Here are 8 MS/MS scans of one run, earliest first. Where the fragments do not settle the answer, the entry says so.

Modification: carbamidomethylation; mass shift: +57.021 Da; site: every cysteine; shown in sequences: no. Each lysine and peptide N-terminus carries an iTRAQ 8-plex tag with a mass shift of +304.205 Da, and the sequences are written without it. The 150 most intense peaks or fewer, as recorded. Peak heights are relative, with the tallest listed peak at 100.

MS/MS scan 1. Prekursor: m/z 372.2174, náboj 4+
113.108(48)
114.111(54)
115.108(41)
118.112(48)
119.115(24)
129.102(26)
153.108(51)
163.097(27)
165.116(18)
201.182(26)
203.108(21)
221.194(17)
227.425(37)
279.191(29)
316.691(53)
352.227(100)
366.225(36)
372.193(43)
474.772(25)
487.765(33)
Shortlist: no confident match

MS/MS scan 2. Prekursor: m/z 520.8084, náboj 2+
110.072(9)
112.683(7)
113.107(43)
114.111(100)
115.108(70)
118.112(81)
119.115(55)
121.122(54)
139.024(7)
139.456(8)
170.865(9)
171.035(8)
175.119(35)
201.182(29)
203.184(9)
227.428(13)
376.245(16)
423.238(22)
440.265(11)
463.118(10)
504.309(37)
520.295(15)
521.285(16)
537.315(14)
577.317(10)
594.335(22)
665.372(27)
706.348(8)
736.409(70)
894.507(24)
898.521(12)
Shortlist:
  AAGPPPAR (prob. 90%)
PTMs: only the fixed ones
Molecular formula: C39[13C]7H77N14[15N]O12
Precursor mass error: -5.7 ppm
Protein: KN motif and ankyrin repeat domains 3 (KANK3, A0A452EBY9)
Annotated peaks: 113.11 reporter ion | 114.11 reporter ion | 115.11 reporter ion | 118.11 reporter ion | 119.12 reporter ion | 121.12 reporter ion | 175.12 y1 | 376.25 b1 | 423.24 y4-NH3 | 440.27 y4 | 504.31 b3 | 537.32 y5 | 577.32 y6-NH3 | 594.34 y6 | 665.37 y7

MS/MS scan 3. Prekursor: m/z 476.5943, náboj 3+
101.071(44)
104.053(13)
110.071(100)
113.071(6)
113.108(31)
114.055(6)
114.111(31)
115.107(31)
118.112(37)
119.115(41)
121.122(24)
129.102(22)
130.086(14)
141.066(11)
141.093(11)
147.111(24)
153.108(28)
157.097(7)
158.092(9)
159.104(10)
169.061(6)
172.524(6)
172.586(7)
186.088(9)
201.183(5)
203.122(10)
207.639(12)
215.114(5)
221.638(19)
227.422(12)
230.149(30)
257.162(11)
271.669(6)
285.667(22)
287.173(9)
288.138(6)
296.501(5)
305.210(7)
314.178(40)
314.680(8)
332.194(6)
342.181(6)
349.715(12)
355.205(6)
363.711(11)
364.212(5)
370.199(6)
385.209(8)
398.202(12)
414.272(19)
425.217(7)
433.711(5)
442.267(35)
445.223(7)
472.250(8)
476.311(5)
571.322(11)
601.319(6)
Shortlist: unassigned

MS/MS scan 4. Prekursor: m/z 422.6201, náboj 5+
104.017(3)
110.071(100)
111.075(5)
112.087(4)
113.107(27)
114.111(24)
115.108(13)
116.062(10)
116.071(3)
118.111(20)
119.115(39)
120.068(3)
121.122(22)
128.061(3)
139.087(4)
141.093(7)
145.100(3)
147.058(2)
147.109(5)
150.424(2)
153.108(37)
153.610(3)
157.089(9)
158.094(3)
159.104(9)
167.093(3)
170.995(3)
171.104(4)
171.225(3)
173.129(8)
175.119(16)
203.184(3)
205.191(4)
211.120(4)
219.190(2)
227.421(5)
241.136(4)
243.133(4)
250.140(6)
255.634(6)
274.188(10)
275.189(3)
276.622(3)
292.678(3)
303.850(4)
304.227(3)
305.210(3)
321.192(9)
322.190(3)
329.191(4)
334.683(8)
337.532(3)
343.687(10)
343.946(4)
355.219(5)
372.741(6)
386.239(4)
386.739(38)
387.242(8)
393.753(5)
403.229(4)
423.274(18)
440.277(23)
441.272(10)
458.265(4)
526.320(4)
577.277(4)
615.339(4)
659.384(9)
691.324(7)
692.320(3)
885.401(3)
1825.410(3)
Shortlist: not identified

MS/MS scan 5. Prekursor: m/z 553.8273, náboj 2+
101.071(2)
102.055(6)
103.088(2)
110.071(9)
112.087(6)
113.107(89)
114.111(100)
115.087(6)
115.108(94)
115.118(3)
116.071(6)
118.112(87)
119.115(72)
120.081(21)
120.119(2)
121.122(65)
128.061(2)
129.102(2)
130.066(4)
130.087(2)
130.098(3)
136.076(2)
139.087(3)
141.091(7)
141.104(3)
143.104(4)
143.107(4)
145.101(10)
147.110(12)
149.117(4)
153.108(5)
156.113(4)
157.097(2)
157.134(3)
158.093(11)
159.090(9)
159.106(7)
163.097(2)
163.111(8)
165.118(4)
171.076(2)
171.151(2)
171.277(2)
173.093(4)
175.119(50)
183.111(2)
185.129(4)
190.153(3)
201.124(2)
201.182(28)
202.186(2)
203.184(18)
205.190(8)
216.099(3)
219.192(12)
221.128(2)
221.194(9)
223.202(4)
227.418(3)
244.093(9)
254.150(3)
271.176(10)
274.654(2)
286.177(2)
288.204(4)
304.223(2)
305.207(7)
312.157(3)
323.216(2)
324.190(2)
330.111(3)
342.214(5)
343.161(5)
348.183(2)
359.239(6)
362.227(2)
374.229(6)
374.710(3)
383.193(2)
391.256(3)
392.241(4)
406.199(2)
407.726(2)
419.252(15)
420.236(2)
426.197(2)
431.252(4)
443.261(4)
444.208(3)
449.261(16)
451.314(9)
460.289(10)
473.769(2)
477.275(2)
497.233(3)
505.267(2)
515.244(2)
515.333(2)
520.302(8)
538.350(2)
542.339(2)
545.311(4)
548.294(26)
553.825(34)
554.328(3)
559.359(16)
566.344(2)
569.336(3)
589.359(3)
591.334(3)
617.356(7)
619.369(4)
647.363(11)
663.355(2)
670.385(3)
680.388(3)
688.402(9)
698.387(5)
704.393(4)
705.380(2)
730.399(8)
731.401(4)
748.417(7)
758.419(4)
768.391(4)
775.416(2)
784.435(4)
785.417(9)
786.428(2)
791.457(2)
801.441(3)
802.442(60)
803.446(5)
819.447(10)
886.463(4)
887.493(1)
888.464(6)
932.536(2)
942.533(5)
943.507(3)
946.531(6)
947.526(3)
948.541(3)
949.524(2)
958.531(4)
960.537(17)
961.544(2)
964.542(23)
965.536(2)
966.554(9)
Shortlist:
  NEVTALR (prob. 95%)
PTMs: only the fixed ones
Molecular formula: C40[13C]7H83N14[15N]O15
Precursor mass error: +0.2 ppm
Annotated peaks: 102.06 imm. E | 112.09 imm. R-NH3 | 113.11 reporter ion | 114.11 reporter ion | 115.11 reporter ion | 115.12 reporter ion | 118.11 reporter ion | 119.12 reporter ion | 120.12 reporter ion | 121.12 reporter ion | 158.09 y1-NH3 | 175.12 y1 | 271.18 y2-NH3 | 286.18 int. TAL | 288.20 y2 | 342.21 y3-NH3 | 359.24 y3 | 391.26 a1 | 419.25 b1 | 443.26 y4-NH3 | 460.29 y4 | 520.30 a2 | 542.34 y5-NH3 | 545.31 precursor-NH3^2+ | 548.29 b2 | 553.83 precursor^2+ | 554.33 precursor^2+ isotope | 559.36 y5 | 619.37 a3 | 647.36 b3 | 670.39 y6-H2O | 688.40 y6 | 730.40 b4-H2O | 731.40 b4-H2O isotope | 748.42 b4 | 791.46 a5 | 801.44 b5-H2O | 819.45 b5 | 932.54 b6

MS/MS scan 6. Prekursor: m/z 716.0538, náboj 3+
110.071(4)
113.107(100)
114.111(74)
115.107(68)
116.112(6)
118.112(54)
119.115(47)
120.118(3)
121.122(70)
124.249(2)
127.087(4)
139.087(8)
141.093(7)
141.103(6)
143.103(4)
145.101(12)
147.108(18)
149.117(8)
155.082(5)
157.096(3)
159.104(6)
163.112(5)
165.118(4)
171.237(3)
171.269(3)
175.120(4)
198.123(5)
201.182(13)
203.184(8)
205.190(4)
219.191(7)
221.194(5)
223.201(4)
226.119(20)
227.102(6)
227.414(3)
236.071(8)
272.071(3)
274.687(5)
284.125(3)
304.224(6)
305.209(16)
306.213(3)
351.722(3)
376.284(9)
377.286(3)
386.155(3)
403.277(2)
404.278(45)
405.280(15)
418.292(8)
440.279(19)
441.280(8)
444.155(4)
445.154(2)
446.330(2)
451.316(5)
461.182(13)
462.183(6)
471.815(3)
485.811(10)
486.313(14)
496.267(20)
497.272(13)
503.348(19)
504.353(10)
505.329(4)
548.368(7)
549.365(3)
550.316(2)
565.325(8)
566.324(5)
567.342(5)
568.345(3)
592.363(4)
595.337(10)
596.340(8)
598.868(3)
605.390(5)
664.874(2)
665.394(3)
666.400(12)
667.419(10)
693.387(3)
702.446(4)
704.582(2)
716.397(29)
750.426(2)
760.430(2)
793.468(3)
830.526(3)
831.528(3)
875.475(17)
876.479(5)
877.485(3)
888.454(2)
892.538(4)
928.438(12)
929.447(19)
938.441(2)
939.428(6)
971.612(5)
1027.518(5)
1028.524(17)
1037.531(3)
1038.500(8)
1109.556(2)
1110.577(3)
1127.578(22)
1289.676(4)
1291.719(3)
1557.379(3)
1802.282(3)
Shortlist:
  ISSPADPEASGAGPGPK (prob. 75%)
Annotated peaks: 113.11 reporter ion | 114.11 reporter ion | 115.11 reporter ion | 116.11 reporter ion | 118.11 reporter ion | 119.12 reporter ion | 120.12 reporter ion | 121.12 reporter ion | 274.69 y2^2+ | 305.21 cleaved tag | 306.21 cleaved tag isotope | 351.72 y4^2+ | 418.29 b1 | 451.32 y1 | 505.33 b2 | 548.37 y2 | 592.36 b3 | 605.39 y3 | 702.45 y4 | 875.48 b6 | 876.48 b6 isotope | 877.49 b6 2nd isotope

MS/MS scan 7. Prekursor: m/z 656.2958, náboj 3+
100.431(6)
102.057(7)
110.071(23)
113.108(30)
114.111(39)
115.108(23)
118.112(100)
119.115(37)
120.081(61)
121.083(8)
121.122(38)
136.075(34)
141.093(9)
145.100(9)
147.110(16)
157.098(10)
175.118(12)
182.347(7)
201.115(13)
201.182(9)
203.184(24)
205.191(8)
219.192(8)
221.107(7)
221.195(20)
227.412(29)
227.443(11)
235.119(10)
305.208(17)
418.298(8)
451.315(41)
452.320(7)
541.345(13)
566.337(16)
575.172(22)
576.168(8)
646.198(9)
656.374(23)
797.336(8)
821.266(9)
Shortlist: unidentified

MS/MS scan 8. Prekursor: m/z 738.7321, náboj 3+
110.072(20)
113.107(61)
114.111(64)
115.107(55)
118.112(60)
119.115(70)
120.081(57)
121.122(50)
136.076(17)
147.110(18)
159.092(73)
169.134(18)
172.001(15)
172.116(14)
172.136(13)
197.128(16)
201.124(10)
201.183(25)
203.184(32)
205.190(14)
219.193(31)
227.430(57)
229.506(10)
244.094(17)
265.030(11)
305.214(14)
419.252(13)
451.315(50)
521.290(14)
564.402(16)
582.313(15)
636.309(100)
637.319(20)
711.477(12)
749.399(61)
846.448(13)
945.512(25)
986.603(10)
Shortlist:
  TDDIPVWDQEFLK (prob. 98%)
PTMs: only the fixed ones
Molecular formula: C88[13C]14H156N22[15N]2O30
Precursor mass error: -3.8 ppm
Annotated peaks: 113.11 reporter ion | 114.11 reporter ion | 115.11 reporter ion | 118.11 reporter ion | 119.12 reporter ion | 121.12 reporter ion | 159.09 imm. W | 169.13 int. PV-CO | 197.13 int. PV | 244.09 int. DQ | 305.21 cleaved tag | 451.32 y1 | 521.29 b2 | 564.40 y2 | 636.31 b3 | 711.48 y3 | 749.40 b4 | 846.45 b5 | 945.51 b6

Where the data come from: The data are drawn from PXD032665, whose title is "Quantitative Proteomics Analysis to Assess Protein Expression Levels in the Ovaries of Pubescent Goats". The biological source of the sample is Capra hircus. Conditions of this sample: strain: Anhui white goat; material: ovary; itraq mix: prepubertal and pubertal ovaries. Digested with trypsin. The data come from Q Exactive HF.